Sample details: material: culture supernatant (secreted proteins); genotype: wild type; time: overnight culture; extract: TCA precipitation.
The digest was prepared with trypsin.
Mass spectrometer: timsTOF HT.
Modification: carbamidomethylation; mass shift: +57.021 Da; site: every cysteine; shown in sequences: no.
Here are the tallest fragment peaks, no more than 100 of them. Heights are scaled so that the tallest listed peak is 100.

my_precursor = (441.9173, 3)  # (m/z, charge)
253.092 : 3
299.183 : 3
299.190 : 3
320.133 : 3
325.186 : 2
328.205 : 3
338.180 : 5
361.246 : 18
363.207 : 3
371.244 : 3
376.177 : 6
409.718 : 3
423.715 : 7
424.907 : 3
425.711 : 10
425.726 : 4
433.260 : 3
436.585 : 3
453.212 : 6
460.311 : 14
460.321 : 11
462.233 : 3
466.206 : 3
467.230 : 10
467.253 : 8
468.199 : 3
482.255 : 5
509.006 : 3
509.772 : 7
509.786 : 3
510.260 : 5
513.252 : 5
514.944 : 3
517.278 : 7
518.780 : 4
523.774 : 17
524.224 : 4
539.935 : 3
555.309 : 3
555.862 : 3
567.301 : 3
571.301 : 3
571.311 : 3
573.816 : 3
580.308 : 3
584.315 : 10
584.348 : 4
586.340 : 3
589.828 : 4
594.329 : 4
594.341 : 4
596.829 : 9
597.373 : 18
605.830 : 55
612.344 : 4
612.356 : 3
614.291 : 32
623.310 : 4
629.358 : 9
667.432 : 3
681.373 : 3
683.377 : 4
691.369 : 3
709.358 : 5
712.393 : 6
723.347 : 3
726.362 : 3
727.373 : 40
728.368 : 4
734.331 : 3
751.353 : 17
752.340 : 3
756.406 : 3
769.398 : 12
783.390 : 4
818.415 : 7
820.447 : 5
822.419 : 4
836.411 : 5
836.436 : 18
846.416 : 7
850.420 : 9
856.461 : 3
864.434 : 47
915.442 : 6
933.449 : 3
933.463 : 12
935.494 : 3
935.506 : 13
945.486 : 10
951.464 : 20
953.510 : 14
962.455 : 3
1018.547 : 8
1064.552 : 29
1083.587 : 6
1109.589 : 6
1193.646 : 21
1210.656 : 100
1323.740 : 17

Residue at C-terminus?
The residue is lysine (K).

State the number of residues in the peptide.
A total of 12 residues.

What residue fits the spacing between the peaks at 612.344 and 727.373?
A gap of 115.029 fits aspartate (D), residue mass 115.027.

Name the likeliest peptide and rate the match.
ITRPGSDHVTLK
ID confidence: very high, 99%

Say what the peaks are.
y3 at 361.25 | y4 at 460.31 | y5 at 597.37 | y5^2 at 299.19 | y6 at 712.39 | y8 at 856.46 | y9 at 953.51 | y10^2 at 555.31 | y11 at 1210.66 | y11^2 at 605.83 | b3 at 371.24 | b6 at 612.34 | b7 at 727.37 | b8 at 864.43 | b9^2 at 482.26 | b10 at 1064.55 | y9-H2O at 935.49 | y11-H2O^2 at 596.83 | b6-H2O at 594.34 | b7-H2O at 709.36 | b8-H2O at 846.42 | b8-H2O^2 at 423.72 | b9-H2O at 945.49 | b10-H2O^2 at 523.77 | b11-H2O^2 at 580.31 | a6 at 584.35 | a8 at 836.44 | precursor at 1323.74 | int(DH) at 253.09 | int(HVT) at 338.18 | int(DHVT) at 453.21

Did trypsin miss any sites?
No, none.

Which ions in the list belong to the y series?
y3, y4, y5, y6, y8, y9, y10 and y11.

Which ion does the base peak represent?
That's y11 at m/z 1210.656, in other words the last 11 residues (TRPGSDHVTLK), charge 1+.